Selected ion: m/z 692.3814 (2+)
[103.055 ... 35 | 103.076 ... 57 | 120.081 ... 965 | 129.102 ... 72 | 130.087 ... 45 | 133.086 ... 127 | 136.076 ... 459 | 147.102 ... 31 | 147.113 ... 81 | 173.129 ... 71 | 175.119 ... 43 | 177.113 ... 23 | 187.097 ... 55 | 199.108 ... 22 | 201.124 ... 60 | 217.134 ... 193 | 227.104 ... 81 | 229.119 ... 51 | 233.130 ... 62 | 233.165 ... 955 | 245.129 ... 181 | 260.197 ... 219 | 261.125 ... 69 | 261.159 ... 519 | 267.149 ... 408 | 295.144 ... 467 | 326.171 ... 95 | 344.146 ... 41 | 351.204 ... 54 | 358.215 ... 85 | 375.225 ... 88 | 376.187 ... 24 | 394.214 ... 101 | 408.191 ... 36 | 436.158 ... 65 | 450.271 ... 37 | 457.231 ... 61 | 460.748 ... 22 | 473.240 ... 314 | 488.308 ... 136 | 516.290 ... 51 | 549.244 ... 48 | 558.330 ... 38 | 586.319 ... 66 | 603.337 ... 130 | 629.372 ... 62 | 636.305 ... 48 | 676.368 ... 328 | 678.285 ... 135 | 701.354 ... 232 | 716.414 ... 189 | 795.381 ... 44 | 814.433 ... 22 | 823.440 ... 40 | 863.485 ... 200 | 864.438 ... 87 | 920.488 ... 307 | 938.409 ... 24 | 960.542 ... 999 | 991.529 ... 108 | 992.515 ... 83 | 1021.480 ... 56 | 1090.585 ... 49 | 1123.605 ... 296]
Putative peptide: FIYPFLDIDLK
Probability: 0.99
Mods: none; Molecular formula: C70H102N12O17; Theoretical neutral mass: 1382.7486 Da; Error: -0.2 ppm; Intensity explained: 68%; Bond coverage: 9 of 10; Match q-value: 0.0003; Protein match: Isocitrate dehydrogenase [NADP] (SMACR_06282, A0A8S8ZWI8); Taxon: Sordaria macrospora; Precursor neutral mass: 1382.748 Da; Order not fixed by the main ion series: F1-I2
Explained peaks: immonium F 120.081, y1-H2O 129.102, y1-NH3 130.087, immonium Y 136.076, y1 147.113, int. LD-CO 201.124, int. PF-CO 217.134, int. LD 229.119, int. YP-CO 233.130, a2 233.165, int. PF 245.129, y2 260.197, int. YP 261.125, b2 261.159, int. DID 344.146, int. PFL 358.215, y3 375.225, int. FLD 376.187, int. YPF 408.191, int. LDID 457.231, int. PFLD 473.240, y4 488.308, int. PFLDI 586.319, y5 603.337, int. PFLDID 701.354, y6 716.414, y7 863.485, y8 960.542, b8-H2O 991.529, y9 1123.605

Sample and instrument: Origin (species): Sordaria macrospora. Experimental condition: material: mycelium; medium: biomalt maize medium (BMM), liquid; time: 3 days growth; extract: anti-TagRFP-T pulldown, in-gel tryptic digest. Proteolysis was carried out with trypsin. The instrument was Q Exactive HF. Fragment peaks have been charge-reduced to 1+ wherever their charge could be determined.